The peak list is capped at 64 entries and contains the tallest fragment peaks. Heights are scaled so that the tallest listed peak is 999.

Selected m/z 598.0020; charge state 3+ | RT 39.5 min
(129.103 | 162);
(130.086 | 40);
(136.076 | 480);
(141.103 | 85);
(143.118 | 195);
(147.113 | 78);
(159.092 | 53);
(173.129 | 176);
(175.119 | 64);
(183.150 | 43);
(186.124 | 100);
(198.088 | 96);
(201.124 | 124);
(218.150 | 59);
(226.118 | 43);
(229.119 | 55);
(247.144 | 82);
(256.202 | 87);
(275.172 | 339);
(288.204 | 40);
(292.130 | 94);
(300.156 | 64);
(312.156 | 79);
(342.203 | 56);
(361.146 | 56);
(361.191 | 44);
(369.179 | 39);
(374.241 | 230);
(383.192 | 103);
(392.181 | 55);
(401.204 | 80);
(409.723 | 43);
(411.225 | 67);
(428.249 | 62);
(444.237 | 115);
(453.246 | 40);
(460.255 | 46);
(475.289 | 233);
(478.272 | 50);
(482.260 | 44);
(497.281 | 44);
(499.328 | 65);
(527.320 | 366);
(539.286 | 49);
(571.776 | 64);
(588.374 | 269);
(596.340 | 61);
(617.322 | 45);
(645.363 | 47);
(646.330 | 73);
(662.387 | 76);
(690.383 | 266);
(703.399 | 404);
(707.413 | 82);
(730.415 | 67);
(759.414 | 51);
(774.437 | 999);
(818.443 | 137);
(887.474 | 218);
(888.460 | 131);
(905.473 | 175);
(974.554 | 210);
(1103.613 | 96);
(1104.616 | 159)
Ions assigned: y(1) = 147.113, y(2) = 218.150, y(3) = 275.172, y(4) = 374.241, y(5) = 475.289, y(6) = 588.374, y(7) = 703.399, y(8) = 774.437, y(10) = 974.554, b(1) = 186.124, b(3) = 428.249, b(4) = 527.320, b(5) = 690.383, b(6) = 818.443, b(6)^2+ = 409.723, b(7) = 905.473, b(13)^2+ = 759.414, y(1)-H2O = 129.103, y(1)-NH3 = 130.086, y(2)-NH3 = 201.124, b(2)-H2O^2+ = 141.103, b(3)-NH3 = 411.225, b(7)-H2O^2+ = 444.237, a(4) = 499.328, a(5) = 662.387, int. EV = 229.119, int. YQ = 292.130, int. IAD = 300.156, int. LEV = 342.203, int. EVY = 392.181, int. ADLT = 401.204, Imm-Y = 136.076
Proposed sequence: [Carbamidomethyl]-KLEVYQSIADLTVGAK
Posterior probability: 0.85
Not ruled out: -
Calculated monoisotopic mass: 1790.9778 Da | Explained intensity: 69% | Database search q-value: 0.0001 | Precursor neutral mass: 1790.984 Da | Residues whose order the peaks leave open: L2-E3

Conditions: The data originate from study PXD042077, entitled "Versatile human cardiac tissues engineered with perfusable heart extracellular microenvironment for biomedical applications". Sample species: Sus scrofa domesticus. Recorded for this sample: material: decellularized heart extracellular matrix hydrogel. Digestion: trypsin. The spectra come from Q Exactive HF, and fragmentation was by HCD.